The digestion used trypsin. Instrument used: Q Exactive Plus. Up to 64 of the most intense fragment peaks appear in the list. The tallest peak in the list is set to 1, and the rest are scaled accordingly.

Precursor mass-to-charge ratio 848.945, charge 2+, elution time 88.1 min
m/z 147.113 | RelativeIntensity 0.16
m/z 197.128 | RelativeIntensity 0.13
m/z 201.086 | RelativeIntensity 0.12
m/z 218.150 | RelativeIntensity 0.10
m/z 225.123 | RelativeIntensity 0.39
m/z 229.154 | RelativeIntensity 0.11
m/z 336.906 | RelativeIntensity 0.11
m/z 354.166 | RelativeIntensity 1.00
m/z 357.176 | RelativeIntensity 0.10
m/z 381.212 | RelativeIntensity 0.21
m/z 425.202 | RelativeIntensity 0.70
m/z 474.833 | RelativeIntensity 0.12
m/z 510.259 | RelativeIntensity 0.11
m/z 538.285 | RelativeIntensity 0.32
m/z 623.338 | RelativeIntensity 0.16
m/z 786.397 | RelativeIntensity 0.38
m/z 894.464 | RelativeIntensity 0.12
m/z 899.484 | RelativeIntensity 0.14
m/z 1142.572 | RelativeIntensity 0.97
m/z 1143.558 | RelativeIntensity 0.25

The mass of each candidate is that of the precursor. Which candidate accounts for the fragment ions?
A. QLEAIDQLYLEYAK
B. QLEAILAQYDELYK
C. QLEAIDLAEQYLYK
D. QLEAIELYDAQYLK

Result: A, QLEAIDQLYLEYAK.

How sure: 99%
What each peak is:
y1 147.113
internal-EA 201.086
y2 218.150
b2-NH3 225.123
b3-NH3 354.166
internal-IDQ 357.176
y3 381.212
b4-NH3 425.202
y4 510.259
b5-NH3 538.285
y5 623.338
y6 786.397
b8-NH3 894.464
y7 899.484
y9 1142.572